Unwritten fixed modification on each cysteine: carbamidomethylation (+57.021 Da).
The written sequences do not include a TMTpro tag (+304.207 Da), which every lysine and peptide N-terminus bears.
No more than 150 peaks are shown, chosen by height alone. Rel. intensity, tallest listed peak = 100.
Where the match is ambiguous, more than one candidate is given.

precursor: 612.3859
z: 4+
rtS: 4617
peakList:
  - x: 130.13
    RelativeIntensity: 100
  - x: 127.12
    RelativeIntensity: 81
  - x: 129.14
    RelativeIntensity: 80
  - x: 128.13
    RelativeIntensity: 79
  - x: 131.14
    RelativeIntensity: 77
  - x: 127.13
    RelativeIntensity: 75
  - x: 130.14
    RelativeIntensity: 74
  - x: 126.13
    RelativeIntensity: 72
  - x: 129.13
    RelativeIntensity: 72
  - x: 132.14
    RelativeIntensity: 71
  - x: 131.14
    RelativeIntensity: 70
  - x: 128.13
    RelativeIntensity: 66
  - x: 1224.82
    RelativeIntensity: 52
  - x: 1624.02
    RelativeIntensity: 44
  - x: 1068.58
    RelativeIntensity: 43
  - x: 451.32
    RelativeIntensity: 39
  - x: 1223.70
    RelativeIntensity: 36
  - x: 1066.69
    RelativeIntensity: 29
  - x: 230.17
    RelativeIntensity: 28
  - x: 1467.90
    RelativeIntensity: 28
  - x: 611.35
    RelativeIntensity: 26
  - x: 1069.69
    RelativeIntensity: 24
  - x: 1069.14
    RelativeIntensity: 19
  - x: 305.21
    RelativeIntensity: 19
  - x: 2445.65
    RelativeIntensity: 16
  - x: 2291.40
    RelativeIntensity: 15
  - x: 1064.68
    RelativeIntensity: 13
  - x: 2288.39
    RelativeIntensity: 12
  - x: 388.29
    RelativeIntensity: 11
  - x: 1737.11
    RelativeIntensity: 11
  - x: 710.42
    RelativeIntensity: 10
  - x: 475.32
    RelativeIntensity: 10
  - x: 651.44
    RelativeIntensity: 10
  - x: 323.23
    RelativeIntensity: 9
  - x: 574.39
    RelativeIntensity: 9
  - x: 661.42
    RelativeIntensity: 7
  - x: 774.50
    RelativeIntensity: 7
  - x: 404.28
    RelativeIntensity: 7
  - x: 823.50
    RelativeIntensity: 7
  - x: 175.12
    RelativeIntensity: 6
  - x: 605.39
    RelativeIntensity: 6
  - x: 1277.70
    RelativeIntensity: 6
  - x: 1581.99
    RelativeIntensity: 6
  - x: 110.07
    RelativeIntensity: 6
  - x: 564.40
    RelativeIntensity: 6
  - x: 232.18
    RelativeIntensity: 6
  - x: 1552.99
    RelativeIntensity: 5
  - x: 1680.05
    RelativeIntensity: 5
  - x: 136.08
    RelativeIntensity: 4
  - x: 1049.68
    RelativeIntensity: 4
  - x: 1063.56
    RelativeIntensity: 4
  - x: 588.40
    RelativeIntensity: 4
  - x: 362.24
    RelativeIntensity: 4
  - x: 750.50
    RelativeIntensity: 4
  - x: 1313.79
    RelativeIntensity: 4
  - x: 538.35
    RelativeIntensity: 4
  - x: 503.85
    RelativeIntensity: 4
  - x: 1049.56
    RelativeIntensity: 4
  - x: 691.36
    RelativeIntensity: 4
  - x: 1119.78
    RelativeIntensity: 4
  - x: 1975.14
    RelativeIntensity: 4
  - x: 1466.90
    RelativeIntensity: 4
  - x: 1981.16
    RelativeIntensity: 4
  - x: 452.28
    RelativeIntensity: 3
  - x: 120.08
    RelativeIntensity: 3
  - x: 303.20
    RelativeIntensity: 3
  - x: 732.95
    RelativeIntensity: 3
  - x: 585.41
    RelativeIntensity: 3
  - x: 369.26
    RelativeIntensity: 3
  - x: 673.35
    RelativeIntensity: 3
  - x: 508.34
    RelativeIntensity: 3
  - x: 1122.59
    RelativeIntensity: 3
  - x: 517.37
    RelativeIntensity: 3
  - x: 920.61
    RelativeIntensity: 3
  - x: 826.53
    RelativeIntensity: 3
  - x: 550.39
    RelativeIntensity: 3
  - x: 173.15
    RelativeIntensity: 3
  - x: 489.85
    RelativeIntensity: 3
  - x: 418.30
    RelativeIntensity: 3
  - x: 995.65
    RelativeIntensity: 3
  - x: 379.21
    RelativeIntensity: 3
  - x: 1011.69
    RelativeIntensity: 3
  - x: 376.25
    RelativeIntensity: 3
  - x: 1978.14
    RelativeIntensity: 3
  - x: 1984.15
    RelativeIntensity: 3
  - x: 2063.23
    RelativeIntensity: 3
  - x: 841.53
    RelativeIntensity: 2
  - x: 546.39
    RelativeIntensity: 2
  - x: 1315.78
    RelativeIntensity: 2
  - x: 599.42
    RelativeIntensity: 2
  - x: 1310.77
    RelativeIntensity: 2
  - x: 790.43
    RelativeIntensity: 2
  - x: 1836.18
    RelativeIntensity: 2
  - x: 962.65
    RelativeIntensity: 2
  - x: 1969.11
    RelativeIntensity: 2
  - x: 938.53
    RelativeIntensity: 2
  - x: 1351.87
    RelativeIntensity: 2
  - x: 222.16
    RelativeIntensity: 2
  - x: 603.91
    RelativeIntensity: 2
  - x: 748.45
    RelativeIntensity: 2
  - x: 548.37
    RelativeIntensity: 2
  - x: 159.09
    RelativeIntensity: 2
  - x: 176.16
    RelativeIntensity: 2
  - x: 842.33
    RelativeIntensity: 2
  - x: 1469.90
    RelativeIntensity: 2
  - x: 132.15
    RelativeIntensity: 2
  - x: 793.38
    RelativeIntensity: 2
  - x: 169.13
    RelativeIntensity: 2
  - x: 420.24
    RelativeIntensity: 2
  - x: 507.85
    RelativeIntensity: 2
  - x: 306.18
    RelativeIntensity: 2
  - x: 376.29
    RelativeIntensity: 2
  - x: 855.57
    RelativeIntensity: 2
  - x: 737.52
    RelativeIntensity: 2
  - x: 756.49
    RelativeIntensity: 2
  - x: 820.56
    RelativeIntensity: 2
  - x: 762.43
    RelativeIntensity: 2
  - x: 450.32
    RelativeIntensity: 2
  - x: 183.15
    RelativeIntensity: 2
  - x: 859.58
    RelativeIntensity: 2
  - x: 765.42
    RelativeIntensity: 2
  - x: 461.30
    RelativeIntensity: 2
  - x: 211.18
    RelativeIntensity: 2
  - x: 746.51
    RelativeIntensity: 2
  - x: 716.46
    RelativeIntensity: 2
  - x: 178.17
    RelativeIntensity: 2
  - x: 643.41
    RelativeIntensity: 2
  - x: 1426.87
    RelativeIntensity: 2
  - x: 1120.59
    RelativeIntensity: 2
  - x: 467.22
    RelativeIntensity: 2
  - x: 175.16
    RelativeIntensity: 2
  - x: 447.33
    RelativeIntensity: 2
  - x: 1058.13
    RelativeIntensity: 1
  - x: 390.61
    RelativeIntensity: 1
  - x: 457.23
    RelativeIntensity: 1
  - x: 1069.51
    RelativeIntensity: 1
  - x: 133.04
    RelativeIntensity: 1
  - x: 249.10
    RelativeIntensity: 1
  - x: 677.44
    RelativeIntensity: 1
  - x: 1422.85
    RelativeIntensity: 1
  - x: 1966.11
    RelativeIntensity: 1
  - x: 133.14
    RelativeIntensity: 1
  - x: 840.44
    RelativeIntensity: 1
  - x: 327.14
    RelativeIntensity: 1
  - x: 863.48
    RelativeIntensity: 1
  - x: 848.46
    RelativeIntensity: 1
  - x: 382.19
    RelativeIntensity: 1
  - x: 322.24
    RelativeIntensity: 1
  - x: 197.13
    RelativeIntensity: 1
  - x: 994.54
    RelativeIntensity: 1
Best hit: KKPLEDLVCK, probability 0.99
Modifications: only the fixed ones; Elemental formula: C86[13C]28H196N18[15N]8O28S; Calculated monoisotopic mass: 2445.5135 Da; Matched intensity: 62%; Backbone bonds with an ion: 7 of 9; Protein match: E3 ubiquitin-protein ligase listerin (Ltn1, Q6A009); Protein's organism: Mus musculus; Measured neutral mass: 2445.514 Da; Order not fixed by the main ion series: P3-E5
What each peak is:
451.32	y1 +K
306.18	y2^2+ +C
710.42	y3 +V
823.50	y4 +L
938.53	y5 +D
1277.70	y8 +PLE
737.52	b1 +K
369.26	b1^2+
585.41	b2^2+ +K
390.61	b2^3+
1624.02	b6
1737.11	b7 +L
1836.18	b8 +V
1049.56	y6-H2O
133.04	C(cam) immonium
305.21	whole tag
126.13	reporter ion
127.12	reporter ion
127.13	reporter ion
128.13	reporter ion
128.13	reporter ion
129.13	reporter ion
129.14	reporter ion
130.13	reporter ion
130.14	reporter ion
131.14	reporter ion
131.14	reporter ion
132.14	reporter ion
132.15	reporter ion
133.14	reporter ion

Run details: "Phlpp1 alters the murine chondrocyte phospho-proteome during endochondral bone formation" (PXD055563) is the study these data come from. Material from Mus musculus was analysed. The sample: material: chondrocytes; extract: total protein (unenriched); fraction: 07. The sample was digested using trypsin. Spectrometer: Orbitrap Fusion Lumos.